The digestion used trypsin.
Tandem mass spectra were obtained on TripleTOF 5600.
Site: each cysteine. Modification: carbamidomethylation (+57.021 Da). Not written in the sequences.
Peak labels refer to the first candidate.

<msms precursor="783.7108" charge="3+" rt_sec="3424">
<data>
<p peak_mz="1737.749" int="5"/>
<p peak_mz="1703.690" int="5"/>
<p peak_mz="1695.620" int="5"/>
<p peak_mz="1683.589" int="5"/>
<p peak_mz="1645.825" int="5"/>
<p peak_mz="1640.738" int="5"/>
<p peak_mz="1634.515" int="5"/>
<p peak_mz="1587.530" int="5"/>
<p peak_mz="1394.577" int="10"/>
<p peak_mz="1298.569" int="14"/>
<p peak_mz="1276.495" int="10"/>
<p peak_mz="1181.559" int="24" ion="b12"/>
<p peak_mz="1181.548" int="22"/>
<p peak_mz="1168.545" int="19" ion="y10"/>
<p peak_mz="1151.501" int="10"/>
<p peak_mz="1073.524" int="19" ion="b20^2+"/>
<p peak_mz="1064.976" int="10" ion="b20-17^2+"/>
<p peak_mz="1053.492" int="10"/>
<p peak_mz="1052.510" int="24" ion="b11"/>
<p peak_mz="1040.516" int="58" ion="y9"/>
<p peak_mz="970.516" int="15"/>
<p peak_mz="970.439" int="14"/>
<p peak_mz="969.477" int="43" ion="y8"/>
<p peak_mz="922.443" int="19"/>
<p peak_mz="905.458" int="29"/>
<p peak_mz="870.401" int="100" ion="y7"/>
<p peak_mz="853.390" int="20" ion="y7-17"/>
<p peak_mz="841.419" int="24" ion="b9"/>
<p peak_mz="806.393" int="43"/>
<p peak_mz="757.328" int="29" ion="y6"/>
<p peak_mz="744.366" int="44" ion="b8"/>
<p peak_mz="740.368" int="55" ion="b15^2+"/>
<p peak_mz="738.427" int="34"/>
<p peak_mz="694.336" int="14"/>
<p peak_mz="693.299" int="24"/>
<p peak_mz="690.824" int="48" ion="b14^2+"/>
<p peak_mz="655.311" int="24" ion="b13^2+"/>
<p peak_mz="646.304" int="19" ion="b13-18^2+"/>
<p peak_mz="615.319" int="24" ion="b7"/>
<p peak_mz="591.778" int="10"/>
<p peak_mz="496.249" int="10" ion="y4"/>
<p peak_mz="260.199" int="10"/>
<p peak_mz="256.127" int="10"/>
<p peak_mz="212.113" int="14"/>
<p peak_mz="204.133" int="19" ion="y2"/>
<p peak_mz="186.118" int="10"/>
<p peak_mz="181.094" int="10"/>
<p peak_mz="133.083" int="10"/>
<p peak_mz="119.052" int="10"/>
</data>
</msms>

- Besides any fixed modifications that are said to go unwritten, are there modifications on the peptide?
  Yes (oxidation on M18).

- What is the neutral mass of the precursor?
  Applying (m/z − 1.00728) × 3 yields 2348.111 Da.

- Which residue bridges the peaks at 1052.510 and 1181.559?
  The gap is 129.049, which matches glutamate (E), residue mass 129.043.

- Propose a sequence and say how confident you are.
  SGSGGLREPPNEQAVLNM[Oxidation]YEGK, almost certain, 99%

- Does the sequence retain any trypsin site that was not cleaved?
  Total missed: 1 (after R7).

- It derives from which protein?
  Prefoldin subunit 2 (PFD2, Q9LJ98), residues 5 to 26.